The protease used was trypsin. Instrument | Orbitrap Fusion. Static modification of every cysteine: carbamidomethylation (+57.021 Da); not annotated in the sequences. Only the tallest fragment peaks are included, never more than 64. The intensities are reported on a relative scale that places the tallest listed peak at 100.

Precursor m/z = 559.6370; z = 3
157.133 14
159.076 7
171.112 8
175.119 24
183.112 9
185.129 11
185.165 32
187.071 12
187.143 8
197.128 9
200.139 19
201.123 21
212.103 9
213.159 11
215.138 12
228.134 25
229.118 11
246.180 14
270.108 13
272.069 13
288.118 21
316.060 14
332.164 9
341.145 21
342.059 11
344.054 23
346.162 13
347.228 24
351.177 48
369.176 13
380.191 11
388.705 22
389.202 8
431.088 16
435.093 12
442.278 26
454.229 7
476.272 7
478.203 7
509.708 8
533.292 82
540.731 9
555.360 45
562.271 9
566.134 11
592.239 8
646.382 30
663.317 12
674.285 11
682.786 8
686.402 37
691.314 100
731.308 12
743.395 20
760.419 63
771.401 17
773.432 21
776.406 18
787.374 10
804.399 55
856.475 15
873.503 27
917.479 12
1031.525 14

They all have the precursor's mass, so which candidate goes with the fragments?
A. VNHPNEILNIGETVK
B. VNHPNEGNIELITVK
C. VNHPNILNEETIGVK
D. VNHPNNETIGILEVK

A
Matched fragment ions of the b and y series: 14 for A, 6 for B, 5 for C and 3 for D.

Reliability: near certain, 99%
Ion assignments: y2+ at 246.180, y3+ at 347.228, y4+ at 476.272, y5+ at 533.292, y6+ at 646.382, y7+ at 760.419, y8+ at 873.503, b3+ at 351.177, b5+ at 562.271, b6+ at 691.314, b6++ at 346.162, b7+ at 804.399, b8+ at 917.479, b9+ at 1031.525, y7-NH3+ at 743.395, y8-NH3+ at 856.475, b6-NH3+ at 674.285, b7-NH3+ at 787.374, a6+ at 663.317, a7+ at 776.406, int GE-CO at 159.076, int IG at 171.112, int TV-H2O at 183.112, int GE at 187.071, int LN-CO at 200.139, int TV at 201.123, int PN at 212.103, int LN at 228.134, int GET-H2O at 270.108, int GET at 288.118, int PNE at 341.145, int PNEI at 454.229, int HPNE at 478.203